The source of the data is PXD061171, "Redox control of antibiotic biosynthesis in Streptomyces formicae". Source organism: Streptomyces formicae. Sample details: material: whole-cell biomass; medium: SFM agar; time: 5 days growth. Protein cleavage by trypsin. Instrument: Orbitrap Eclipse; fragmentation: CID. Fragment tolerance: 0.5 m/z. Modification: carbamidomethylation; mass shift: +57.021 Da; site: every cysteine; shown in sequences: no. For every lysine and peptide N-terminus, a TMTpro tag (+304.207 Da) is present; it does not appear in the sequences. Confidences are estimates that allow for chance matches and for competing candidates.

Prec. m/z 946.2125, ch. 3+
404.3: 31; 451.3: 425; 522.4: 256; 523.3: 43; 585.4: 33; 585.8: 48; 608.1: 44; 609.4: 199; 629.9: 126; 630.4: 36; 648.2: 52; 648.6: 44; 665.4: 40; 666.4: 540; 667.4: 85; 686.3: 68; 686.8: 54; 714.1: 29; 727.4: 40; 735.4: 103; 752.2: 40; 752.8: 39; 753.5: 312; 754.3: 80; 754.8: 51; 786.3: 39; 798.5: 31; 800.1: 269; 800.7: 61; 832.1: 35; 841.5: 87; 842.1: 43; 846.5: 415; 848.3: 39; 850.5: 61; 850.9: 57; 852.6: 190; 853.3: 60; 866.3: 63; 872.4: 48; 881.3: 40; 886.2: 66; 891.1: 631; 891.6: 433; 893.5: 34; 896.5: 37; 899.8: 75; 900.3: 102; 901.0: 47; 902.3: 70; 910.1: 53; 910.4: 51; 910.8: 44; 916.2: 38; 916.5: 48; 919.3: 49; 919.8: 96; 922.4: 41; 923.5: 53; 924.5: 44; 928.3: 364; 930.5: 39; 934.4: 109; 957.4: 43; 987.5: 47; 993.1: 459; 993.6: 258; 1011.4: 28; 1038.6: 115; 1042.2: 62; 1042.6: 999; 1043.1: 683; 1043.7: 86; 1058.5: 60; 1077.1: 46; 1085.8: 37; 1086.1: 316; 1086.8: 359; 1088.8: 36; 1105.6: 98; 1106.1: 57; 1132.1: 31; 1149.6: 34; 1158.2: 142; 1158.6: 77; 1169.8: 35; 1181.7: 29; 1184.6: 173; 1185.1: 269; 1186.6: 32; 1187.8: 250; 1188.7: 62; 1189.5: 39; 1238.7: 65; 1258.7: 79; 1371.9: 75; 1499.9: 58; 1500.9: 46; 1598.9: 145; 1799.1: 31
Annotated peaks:
| m/z | ion |
|---|---|
| 451.3 | y1 |
| 522.4 | y2 |
| 609.4 | y3 |
| 666.4 | y4 |
| 753.5 | y5 |
| 852.6 | y6 |
| 923.5 | y7 |
| 1038.6 | y8 |
| 1238.7 | y10 |
| 1132.1 | y20²⁺ |
| 404.3 | b1 |
| 1088.8 | b8 |
| 1187.8 | b9 |
| 629.9 | b10²⁺ |
| 1371.9 | b11 |
| 1499.9 | b12 |
| 1598.9 | b13 |
| 800.1 | b13²⁺ |
| 1799.1 | b15 |
| 900.3 | b15²⁺ |
| 993.1 | b17²⁺ |
| 1042.6 | b18²⁺ |
| 1086.1 | b19²⁺ |
| 1158.2 | b21²⁺ |
| 735.4 | y5-H2O |
| 841.5 | b14-H2O²⁺ |
| 891.1 | b15-H2O²⁺ |
| 1105.6 | b20-H2O²⁺ |
| 1184.6 | b22-H2O²⁺ |
| 523.3 | y2 M+1 |
| 667.4 | y4 M+1 |
| 1188.7 | b9 M+1 |
| 1500.9 | b12 M+1 |
Interpretation: VLGQGEVTVALQVTVDAVSGSAK [99%]
PTMs: only the fixed ones
Error: -1.6 ppm
Share of listed intensity explained: 53%
Source protein: Large ribosomal subunit protein uL15 (rplO, A0A291QDY6)
Species: Streptomyces formicae
Observed mass: 2835.616 Da